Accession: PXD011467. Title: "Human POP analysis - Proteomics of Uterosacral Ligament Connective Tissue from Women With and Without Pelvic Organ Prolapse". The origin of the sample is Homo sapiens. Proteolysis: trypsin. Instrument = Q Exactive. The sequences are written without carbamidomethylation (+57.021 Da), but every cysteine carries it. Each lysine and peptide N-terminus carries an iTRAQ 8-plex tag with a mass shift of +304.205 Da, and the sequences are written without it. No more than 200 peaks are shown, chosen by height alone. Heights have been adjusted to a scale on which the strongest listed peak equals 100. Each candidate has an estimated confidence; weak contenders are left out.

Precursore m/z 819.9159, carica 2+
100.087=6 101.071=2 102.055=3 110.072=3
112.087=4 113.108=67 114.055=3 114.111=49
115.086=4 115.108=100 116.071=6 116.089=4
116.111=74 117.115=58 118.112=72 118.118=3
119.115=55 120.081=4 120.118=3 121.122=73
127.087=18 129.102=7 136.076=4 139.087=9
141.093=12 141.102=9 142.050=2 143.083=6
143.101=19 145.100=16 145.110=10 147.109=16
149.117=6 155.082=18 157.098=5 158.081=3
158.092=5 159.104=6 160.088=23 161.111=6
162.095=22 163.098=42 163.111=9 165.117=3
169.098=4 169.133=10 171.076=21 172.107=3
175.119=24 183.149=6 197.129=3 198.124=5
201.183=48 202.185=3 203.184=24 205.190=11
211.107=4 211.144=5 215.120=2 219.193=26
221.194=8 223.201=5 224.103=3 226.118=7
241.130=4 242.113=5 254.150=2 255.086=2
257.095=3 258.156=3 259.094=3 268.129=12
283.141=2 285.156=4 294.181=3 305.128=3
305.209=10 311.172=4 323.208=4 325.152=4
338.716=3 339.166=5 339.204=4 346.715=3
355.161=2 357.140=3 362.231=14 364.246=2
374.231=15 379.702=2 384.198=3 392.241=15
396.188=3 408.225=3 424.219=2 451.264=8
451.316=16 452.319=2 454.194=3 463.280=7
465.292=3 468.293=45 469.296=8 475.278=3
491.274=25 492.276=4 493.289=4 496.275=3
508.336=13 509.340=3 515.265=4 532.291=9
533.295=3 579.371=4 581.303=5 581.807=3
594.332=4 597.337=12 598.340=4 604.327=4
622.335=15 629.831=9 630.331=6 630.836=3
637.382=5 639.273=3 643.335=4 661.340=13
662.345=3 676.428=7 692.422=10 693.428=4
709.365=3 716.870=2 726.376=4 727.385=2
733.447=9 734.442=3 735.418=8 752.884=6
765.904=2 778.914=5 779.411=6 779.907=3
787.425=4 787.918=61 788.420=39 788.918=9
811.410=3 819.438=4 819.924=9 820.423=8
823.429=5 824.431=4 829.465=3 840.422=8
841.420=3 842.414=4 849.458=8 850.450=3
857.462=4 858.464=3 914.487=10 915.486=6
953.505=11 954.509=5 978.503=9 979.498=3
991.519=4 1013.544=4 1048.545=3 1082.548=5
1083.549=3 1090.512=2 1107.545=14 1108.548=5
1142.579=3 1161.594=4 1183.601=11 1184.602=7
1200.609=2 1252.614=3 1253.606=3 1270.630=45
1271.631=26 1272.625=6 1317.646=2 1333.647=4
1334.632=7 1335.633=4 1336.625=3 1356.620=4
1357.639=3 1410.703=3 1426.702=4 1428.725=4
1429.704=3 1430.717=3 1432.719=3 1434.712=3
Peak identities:
immonium E: 102.06
immonium R-17: 112.09
tag reporter: 113.11
tag reporter: 114.11
tag reporter: 115.11
tag reporter: 116.11
tag reporter: 117.12
tag reporter: 118.11
tag reporter: 118.12
tag reporter: 119.12
tag reporter: 120.12
tag reporter: 121.12
y1-17: 158.09
y1: 175.12
y2-64: 258.16
y2-17: 305.13
a1: 364.25
b1: 392.24
a2: 465.29
y4-64: 468.29
y4-64 isotope: 469.30
b2-18: 475.28
b2: 493.29
y4-17: 515.27
y4: 532.29
y4 isotope: 533.30
a3: 594.33
y5-64: 597.34
y5-64 isotope: 598.34
b3-18: 604.33
b3: 622.34
y5: 661.34
y5 isotope: 662.35
y6-64: 726.38
y6-64 isotope: 727.39
b4: 735.42
precursor-64^2: 787.92
precursor-64^2 isotope: 788.42
precursor-64^2 2nd isotope: 788.92
precursor-17^2: 811.41
y7-64: 840.42
y7-64 isotope: 841.42
b5: 849.46
y8-64: 953.51
y8-64 isotope: 954.51
b6: 978.50
b6 isotope: 979.50
y9-64: 1082.55
y9-64 isotope: 1083.55
b7-17: 1090.51
b7: 1107.55
b7 isotope: 1108.55
y10-64: 1183.60
y10-64 isotope: 1184.60
Best match: STELNEEPLM[Oxidation]R
Match confidence: 0.90
Modified residues: oxidation on M10
Precursor mass error: -4.0 ppm
Explained intensity: 48%
Bonds covered: 8 of 10
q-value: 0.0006
Neutral mass: 1637.817 Da